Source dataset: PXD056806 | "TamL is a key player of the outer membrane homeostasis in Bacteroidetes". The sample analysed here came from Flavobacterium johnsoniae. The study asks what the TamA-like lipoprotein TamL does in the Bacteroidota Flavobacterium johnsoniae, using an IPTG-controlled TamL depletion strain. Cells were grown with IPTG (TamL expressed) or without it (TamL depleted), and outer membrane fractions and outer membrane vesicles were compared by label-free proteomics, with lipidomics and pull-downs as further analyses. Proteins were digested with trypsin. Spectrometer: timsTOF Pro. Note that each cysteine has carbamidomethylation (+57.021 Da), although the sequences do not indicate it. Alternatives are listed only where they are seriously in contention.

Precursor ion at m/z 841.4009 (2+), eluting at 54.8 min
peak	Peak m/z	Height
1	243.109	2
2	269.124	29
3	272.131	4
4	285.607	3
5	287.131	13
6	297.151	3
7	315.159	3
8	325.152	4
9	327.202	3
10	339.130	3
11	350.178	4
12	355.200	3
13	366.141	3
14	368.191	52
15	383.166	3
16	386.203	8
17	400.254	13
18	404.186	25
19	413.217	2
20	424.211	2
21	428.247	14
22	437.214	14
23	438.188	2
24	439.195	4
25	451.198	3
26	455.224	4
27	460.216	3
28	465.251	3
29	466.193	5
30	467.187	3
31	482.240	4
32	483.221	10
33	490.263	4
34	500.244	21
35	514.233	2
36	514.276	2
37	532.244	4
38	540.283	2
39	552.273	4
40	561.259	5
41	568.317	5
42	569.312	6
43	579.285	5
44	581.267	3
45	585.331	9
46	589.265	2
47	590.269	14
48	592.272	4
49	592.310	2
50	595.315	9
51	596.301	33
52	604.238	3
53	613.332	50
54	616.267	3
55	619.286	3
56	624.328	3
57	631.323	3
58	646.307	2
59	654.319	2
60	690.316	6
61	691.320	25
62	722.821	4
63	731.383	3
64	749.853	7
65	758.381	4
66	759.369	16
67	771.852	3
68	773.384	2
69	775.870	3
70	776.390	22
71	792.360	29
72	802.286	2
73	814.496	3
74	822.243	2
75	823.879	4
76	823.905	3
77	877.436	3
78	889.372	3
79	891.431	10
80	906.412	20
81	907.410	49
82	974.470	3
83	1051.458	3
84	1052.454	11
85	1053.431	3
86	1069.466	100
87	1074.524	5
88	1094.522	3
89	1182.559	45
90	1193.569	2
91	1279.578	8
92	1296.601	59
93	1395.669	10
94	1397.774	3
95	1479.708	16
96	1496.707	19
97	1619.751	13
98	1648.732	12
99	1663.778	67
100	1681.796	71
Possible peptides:
- NATVNLYNTTWNDR (99%)
Formula: C72H108N22O25; Share of listed intensity explained: 68%; Backbone bonds with an ion: 10 of 13; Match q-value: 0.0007; Observed mass: 1680.787 Da; Peptide ends: one end was not made by the enzyme; Order not shown by the fragments: N1-A2, N12-R14
Peak identities: y8 (1069.466), parent (1681.796), y10 (1296.601), b4-H2O (368.191), b6 (613.332), y9 (1182.559), b6-NH3 (596.301), b3-H2O (269.124), y6 (792.360), y3 (404.186), y5 (691.320), b7 (776.390), b5 (500.244), y7 (906.412), y12 (1496.707), y12-NH3 (1479.708), b7-NH3 (759.369), y4 (590.269), TVNL internal (428.247), b3 (287.131), y8-NH3 (1052.454), b5-NH3 (483.221), y11 (1395.669), b6-H2O (595.315), a6 (585.331), b4 (386.203), y10-NH3 (1279.578), b10-H2O (1074.524), VNLY internal (490.263), b7-H2O (758.381), y2-H2O (272.131), b5-H2O (482.240), VNL internal (327.202), y7-NH3 (889.372), y8-H2O (1051.458), b9-NH3 (974.470), y13-NH3^2+ (775.870)